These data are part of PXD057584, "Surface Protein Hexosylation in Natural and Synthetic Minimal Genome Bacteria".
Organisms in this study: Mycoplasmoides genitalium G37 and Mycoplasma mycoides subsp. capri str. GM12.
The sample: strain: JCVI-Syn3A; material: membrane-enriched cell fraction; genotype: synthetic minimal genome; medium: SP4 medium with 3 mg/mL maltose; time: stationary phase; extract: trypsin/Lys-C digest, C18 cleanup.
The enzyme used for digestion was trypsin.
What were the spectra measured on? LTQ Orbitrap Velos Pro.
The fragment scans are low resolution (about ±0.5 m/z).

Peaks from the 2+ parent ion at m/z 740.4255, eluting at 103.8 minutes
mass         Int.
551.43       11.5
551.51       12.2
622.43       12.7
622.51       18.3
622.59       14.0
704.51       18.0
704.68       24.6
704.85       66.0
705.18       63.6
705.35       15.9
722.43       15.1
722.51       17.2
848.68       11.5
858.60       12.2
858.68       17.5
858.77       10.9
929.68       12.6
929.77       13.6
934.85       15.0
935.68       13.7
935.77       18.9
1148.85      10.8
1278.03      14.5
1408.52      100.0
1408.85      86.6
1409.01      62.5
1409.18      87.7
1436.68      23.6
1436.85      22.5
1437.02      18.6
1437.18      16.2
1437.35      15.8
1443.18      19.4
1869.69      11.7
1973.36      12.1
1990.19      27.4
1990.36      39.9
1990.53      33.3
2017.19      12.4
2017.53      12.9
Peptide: [+57.0215]-TTATSLLLAFGISK - 35% or none of these - 65%
Measured neutral mass: 1478.836 Da
Explained peaks: y5 (551.51), y6 (622.51), y8 (848.68), b8 (858.68), b9 (929.77)